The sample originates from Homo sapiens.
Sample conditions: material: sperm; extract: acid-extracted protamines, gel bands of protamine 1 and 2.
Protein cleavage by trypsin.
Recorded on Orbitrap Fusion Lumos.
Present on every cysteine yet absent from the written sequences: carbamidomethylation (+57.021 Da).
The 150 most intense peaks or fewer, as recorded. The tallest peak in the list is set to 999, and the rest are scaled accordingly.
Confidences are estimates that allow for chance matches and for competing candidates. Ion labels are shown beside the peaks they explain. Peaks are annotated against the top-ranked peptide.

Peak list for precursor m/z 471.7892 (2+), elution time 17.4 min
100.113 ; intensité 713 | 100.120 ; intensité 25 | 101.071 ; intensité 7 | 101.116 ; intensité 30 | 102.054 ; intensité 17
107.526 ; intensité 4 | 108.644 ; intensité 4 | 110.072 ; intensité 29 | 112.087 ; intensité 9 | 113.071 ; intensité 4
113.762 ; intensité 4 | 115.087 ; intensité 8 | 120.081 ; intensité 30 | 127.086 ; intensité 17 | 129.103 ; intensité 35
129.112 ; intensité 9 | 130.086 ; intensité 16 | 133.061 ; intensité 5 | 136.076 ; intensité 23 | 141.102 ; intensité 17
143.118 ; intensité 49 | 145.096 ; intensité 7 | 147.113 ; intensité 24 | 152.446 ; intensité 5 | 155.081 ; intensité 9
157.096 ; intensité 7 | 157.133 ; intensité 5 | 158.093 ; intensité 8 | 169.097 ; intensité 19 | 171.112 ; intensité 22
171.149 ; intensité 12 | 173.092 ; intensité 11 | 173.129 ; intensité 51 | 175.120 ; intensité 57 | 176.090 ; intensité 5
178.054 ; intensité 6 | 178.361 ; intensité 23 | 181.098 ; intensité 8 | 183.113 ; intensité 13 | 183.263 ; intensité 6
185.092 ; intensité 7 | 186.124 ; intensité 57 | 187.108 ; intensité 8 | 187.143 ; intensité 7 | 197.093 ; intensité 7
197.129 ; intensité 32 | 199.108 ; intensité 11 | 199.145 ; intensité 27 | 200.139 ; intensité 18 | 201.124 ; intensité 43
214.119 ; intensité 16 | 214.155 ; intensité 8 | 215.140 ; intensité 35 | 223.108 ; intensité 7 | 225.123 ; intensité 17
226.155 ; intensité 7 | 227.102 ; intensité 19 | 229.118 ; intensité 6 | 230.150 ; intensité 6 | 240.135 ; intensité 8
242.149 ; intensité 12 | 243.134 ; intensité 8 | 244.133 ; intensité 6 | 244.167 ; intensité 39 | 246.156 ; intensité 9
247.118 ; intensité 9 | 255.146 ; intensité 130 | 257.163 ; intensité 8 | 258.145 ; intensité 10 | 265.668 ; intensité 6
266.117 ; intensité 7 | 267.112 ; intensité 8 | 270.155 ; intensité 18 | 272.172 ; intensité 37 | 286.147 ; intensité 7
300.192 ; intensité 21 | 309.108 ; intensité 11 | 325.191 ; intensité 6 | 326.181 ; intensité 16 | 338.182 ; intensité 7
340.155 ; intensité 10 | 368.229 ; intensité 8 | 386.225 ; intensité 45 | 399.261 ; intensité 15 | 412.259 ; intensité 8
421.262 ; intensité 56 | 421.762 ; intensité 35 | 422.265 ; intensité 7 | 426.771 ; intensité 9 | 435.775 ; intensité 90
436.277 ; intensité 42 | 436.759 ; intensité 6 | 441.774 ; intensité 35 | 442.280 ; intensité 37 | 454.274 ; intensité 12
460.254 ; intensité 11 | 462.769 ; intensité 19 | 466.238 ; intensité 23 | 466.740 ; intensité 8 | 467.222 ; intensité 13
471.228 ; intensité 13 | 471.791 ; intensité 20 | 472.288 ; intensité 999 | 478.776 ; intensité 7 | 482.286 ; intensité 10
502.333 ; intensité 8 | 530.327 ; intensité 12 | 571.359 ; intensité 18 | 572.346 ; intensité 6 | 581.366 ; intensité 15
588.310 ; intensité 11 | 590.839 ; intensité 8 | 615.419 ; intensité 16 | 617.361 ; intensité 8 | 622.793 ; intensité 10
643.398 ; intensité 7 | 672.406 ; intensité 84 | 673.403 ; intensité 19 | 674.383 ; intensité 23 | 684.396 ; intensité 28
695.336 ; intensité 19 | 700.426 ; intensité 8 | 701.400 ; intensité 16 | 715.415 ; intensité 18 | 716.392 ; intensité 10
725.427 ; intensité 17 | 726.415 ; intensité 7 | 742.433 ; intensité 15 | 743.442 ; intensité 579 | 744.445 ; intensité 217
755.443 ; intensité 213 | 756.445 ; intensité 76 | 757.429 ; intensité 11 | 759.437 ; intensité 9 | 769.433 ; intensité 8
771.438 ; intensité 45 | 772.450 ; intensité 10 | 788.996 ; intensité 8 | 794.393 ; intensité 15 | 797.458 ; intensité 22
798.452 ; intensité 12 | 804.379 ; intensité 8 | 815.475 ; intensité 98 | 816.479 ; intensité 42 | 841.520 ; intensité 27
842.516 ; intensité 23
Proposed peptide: unidentified
Observed mass: 941.564 Da